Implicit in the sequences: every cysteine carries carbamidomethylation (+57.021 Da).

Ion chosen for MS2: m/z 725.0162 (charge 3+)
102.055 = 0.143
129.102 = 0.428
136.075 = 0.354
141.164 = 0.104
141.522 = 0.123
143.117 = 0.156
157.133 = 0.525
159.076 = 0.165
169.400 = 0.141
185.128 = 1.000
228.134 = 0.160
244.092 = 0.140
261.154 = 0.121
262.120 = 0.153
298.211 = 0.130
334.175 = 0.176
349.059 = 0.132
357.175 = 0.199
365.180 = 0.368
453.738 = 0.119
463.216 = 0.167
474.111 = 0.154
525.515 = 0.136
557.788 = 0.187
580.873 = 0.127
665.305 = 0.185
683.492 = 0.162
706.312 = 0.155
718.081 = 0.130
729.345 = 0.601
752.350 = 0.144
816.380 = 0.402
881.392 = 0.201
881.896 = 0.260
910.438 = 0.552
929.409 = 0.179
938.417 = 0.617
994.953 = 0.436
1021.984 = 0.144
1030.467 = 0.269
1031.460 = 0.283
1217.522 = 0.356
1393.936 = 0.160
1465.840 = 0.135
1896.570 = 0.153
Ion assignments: immonium E = 102.055, y1-H2O = 129.102, a2 = 157.133, internal AS = 159.076, b2 = 185.128, internal LN = 228.134, internal NE = 244.092, y2 = 261.154, b3 = 298.211, internal LNE = 357.175, y6++ = 365.180, y6 = 729.345, y15++ = 752.350, y7 = 816.380, y17++ = 881.392, y17++ iso1 = 881.896, y18-H2O++ = 929.409, y18++ = 938.417, y19++ = 994.953, y20++ = 1030.467, y10 = 1031.460, y12 = 1217.522
Best match: LALNEEASKGESGASPQDQNK, firm, 99%
Formula: C88H145N27O37
Precursor mass error: -1.2 ppm
Cleavages seen: 10 of 20
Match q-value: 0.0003
Measured neutral mass: 2172.027 Da
Order not fixed by the main ion series: A7-K9, G10-E11, S12-A14, P16-Q19, N20-K21

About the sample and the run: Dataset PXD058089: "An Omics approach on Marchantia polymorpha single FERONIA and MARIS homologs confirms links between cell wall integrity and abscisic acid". Sample species: Marchantia polymorpha. Conditions of this sample: run type: fraction series; material: thallus with rhizoids; pooled conditions: Tak-1, Tak-2, Mpfer-1, Mpmri-1; extract: strong cation exchange fractionation; fraction: SCX fraction 6. Digestion enzyme: trypsin. Instrument and fragmentation method: Q Exactive Plus, HCD.